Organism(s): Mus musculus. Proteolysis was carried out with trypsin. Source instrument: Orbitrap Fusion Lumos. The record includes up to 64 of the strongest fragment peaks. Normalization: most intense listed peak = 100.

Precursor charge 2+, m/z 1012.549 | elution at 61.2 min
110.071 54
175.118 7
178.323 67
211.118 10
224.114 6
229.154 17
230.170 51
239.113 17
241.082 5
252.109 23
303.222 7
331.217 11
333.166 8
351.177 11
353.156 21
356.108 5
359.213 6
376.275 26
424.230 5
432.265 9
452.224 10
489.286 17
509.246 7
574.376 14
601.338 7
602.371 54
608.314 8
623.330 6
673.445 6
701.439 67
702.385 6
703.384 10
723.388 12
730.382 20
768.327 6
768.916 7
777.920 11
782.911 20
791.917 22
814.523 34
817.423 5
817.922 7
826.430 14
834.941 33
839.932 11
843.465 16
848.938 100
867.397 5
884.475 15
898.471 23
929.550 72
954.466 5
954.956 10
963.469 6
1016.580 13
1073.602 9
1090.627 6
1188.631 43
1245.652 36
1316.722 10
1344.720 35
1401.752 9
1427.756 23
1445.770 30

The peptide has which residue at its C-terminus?
L/I, that is, leucine or isoleucine.

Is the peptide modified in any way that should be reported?
Yep: a TMT 6/10/11-plex tag on the N-terminus.

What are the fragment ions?
y2: 229.154
b1: 331.217
b2: 432.265
b3: 489.286
b4: 602.371
b5: 701.439
b6: 814.523
b7: 929.550
b8: 1016.580
b9: 1073.602
b10: 1188.631
b11: 1245.652
b12: 1344.720
b13: 1445.770
b14++: 791.917
b15++: 848.938
b16++: 898.471
b13-H2O: 1427.756
b14-H2O++: 782.911
b15-H2O++: 839.932
a1: 303.222
a4: 574.376
a5: 673.445
a12: 1316.722
internal TH-CO: 211.118
internal HN-CO: 224.114
internal TH: 239.113
internal HN: 252.109
internal HNV: 351.177
internal THN: 353.156
internal VTHN: 452.224
immonium H: 110.071
intact tag: 230.170

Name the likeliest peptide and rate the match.
[+229.1629]-TTGIVLDSGDGVTHNVPI
Estimated probability: 0.99